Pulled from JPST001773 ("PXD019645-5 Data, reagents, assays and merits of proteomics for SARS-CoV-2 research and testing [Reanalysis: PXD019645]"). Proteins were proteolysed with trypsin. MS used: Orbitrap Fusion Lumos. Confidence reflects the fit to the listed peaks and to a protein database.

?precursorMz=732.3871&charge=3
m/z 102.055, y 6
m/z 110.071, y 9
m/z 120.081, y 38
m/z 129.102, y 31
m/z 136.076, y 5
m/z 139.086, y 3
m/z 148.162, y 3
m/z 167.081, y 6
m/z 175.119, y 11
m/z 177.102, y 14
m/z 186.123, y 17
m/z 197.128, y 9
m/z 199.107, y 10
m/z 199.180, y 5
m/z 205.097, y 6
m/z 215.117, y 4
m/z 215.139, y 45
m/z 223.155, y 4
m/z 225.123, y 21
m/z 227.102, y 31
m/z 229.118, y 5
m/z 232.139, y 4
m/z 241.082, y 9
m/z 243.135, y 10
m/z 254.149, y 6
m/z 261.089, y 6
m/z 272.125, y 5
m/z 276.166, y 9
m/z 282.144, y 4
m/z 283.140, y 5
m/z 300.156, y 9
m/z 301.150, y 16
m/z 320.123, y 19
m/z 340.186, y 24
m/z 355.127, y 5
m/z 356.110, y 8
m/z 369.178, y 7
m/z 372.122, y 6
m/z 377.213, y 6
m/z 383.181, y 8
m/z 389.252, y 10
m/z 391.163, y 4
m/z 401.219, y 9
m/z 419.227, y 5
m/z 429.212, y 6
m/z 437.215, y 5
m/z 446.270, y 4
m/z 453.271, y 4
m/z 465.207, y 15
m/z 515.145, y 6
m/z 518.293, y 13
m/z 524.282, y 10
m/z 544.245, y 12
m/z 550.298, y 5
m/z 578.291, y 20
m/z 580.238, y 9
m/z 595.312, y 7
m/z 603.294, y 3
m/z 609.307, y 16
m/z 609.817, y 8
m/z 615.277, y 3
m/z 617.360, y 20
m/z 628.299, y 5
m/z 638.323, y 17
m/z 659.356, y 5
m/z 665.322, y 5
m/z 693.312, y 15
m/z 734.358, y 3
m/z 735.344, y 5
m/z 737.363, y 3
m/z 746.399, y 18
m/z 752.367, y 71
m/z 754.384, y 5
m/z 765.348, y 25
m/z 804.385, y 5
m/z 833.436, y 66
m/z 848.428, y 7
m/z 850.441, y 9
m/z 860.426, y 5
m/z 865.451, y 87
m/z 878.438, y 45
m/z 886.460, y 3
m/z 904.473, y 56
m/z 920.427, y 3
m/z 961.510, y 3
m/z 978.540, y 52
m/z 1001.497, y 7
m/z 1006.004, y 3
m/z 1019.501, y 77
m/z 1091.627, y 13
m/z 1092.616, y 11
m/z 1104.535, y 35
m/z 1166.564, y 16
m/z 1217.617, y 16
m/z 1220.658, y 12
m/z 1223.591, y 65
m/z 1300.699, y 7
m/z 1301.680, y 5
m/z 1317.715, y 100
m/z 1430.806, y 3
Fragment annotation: 175.12 [y1] | 276.17 [y2] | 377.21 [y3] | 524.28 [y4] | 638.32 [y5] | 752.37 [y6] | 865.45 [y7] | 978.54 [y8] | 1091.63 [y9] | 1220.66 [y10] | 1317.72 [y11] | 659.36 [y11(2+)] | 1430.81 [y12] | 186.12 [b2] | 301.15 [b3] | 628.30 [b6] | 765.35 [b7] | 383.18 [b7(2+)] | 878.44 [b8] | 1104.54 [b10] | 1217.62 [b11] | 609.31 [b11(2+)] | 734.36 [y6-H2O] | 735.34 [y6-NH3] | 848.43 [y7-NH3] | 961.51 [y8-NH3] | 1300.70 [y11-NH3] | 283.14 [b3-H2O] | 860.43 [b8-H2O] | 850.44 [a8] | 199.11 [internal PT] | 215.14 [internal EI-CO] | 225.12 [internal EI-H2O] | 227.10 [internal PE] | 243.14 [internal EI] | 340.19 [internal IPE] | 453.27 [internal IPEI] | 465.21 [internal PTEH] | 578.29 [internal PTEHI] | 102.06 [imm E] | 110.07 [imm H] | 120.08 [imm F]
Candidate: GKDPTEHIPEIILNNFTTR [0.99]
Modified residues: none | Formula: C97H155N27O31 | Mass error: +0.6 ppm | Intensity explained: 56% | Bonds covered: 15 of 18 | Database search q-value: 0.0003 | Measured neutral mass: 2194.139 Da | Stretches of unproven order: G1-K2, P4-E6